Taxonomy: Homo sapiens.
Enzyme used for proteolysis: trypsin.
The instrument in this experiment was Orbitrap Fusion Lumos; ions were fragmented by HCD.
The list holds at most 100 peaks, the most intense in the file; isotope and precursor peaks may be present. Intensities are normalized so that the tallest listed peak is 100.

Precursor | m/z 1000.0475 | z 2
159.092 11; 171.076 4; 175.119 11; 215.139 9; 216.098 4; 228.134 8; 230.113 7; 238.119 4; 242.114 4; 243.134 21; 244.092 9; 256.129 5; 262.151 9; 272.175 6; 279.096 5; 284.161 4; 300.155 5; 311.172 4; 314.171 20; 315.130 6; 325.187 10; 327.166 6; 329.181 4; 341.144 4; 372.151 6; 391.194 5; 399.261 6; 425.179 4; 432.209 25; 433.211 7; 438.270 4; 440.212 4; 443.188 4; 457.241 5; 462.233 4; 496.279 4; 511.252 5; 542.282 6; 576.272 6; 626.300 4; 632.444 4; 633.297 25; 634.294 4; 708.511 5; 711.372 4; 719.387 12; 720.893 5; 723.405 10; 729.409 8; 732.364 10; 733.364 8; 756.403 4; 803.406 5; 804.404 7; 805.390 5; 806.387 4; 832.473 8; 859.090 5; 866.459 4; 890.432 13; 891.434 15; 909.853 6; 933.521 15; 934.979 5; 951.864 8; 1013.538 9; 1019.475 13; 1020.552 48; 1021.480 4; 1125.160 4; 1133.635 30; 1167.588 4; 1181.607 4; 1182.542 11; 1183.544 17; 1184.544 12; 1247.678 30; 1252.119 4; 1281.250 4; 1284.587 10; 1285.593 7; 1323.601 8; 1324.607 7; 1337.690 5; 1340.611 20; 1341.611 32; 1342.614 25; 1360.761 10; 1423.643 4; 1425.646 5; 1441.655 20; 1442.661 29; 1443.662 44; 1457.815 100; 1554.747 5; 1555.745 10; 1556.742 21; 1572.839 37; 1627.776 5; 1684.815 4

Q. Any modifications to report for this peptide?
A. Yes. Reportable: carbamidomethylation on C13.

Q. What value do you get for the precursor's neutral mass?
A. Evaluating 2 × (m/z − 1.00728) gives 1998.080 Da.

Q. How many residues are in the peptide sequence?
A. The peptide is 18 residues long.

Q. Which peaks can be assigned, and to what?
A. 175.119 (y1), 719.387 (y6), 832.473 (y7), 933.521 (y8), 1020.552 (y9), 1133.635 (y10), 1247.678 (y11), 1360.761 (y12), 1457.815 (y13), 729.409 (y13++), 1572.839 (y14), 243.134 (b2), 314.171 (b3), 542.282 (b5), 866.459 (b8), 720.893 (y13-NH3++), 215.139 (a2), 300.155 (int AID), 325.187 (int PLN), 438.270 (int PLNL), 440.212 (int DPLN)

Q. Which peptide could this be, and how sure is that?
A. LEAIDPLNLSTIC[+57.0215]VATIR (0.99)